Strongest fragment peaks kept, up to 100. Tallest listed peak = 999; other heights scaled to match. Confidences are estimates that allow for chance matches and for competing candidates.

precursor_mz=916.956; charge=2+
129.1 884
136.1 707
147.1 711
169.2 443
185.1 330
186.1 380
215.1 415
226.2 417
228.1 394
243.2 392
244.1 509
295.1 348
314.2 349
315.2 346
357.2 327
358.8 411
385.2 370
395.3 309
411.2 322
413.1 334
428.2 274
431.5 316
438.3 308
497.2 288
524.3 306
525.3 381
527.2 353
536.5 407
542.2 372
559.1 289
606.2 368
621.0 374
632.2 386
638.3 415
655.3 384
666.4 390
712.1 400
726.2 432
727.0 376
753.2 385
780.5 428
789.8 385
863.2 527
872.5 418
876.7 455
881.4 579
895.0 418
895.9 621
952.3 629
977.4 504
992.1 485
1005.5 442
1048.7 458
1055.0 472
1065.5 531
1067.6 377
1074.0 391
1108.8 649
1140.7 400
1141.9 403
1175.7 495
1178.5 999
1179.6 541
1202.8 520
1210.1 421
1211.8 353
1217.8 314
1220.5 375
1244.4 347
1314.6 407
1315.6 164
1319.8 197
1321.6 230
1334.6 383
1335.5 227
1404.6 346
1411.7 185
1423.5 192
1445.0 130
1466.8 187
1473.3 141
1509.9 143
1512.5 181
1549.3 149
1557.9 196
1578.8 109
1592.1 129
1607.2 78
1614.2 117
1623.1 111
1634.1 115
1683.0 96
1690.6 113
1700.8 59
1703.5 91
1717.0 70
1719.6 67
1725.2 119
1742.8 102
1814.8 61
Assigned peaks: 147.1 [y1], 215.1 [a2], 243.2 [b2], 357.2 [b3], 411.2 [b4-NH3], 428.2 [b4], 542.2 [b5], 638.3 [b6-NH3], 655.3 [b6], 881.4 [y8], 952.3 [y9], 1065.5 [y10], 1178.5 [y11], 1179.6 [y11 iso1], 1719.6 [y16]
Proposed peptide: IENANILIANTGMDTDK
Est. probability: 0.99
PTMs: none
Bond coverage: 10 of 16
Protein: T-complex protein 1 subunit beta (cct2.S, Q8AVB7)
Neutral mass: 1831.897 Da

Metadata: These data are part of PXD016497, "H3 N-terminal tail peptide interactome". The biological material was derived from Xenopus laevis. Conditions of this sample: material: egg extract; extract: biotinylated H3.3 N-terminal tail peptide pull-down, streptavidin beads. Cleaved with trypsin. How were the spectra acquired? On Orbitrap Fusion, using HCD. Fragment masses are of low resolution, good to about 0.5 m/z.